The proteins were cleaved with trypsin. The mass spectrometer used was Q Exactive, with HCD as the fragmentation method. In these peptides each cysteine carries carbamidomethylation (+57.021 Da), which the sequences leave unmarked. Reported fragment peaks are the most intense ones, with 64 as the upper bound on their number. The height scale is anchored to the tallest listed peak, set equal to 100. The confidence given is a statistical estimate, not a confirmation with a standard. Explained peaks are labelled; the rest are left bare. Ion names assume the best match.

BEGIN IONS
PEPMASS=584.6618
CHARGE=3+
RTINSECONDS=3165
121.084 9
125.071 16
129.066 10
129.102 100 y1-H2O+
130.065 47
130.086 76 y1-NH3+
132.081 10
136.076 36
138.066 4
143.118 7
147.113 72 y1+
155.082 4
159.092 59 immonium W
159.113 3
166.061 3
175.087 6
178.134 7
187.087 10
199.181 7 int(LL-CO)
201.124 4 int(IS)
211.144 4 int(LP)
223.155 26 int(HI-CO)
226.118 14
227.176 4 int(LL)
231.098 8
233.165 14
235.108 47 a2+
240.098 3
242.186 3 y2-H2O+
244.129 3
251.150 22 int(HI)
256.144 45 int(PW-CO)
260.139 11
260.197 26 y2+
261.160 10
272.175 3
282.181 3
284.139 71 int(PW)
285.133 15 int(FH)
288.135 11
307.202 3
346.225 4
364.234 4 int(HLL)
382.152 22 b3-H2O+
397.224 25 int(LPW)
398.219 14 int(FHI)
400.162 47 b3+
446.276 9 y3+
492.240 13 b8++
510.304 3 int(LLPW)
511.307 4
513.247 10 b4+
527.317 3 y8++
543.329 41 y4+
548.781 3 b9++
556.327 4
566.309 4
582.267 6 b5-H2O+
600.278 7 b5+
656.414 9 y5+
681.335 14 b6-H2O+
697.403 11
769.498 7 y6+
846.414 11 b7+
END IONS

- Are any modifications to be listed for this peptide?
  No, there is none to report.

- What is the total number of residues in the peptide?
  The peptide is 14 residues long.

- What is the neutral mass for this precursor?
  1750.964 Da, where the mass equals 3 times (m/z − 1.00728).

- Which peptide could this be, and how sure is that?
  DFHISVFHLLPWLK (confidence 99%)

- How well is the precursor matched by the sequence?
  The calculated m/z equals 584.6592; accordingly, the error equals +4.4 ppm.

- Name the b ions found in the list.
  b3, b4, b5, b7, b8 and b9.

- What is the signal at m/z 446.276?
  You are looking at y3+ at m/z 446.276, which corresponds to the last 3 residues (WLK), charge 1+.

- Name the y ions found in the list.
  y1, y2, y3, y4, y5, y6 and y8.